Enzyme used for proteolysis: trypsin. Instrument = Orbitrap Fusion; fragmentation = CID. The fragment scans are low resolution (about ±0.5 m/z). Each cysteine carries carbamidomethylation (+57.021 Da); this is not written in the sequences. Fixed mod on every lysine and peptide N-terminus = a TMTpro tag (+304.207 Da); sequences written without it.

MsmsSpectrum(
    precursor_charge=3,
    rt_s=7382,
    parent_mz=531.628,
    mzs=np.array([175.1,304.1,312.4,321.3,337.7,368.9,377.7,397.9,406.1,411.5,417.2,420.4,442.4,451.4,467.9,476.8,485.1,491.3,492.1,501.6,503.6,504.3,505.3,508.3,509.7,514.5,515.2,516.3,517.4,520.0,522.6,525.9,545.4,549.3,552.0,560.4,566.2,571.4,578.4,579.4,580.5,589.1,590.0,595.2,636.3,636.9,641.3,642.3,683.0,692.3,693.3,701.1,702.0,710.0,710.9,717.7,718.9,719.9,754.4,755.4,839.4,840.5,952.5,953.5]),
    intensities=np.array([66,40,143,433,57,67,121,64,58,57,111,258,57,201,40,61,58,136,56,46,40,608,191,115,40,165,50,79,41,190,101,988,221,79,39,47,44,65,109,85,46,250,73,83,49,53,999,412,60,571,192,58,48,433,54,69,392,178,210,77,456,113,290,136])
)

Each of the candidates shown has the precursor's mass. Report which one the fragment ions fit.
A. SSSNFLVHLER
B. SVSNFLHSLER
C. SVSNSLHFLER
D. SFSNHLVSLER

SVSNFLHSLER, option B.

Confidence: 99%
What each peak is: 641.3 = y5 | 525.9 = parent-H2O^3+ | 504.3 = y4 | 692.3 = b4 | 839.4 = b5 | 321.3 = y5^2+ | 710.0 = b10^2+ | 642.3 = y5 M+1 | 952.5 = b6 | 420.4 = b5^2+ | 589.1 = b8^2+ | 545.4 = b7^2+ | 754.4 = y6 | 451.4 = y7^2+ | 693.3 = b4 M+1 | 505.3 = y4 M+1 | 312.4 = y5-H2O^2+ | 491.3 = b2 | 953.5 = b6 M+1 | 377.7 = y6^2+ | 508.3 = y8^2+ | 840.5 = b5 M+1 | 417.2 = y3 | 578.4 = b3 | 755.4 = y6 M+1 | 175.1 = y1 | 476.8 = b6^2+ | 492.1 = b2 M+1 | 560.4 = b3-H2O | 304.1 = y2 | 552.0 = y9^2+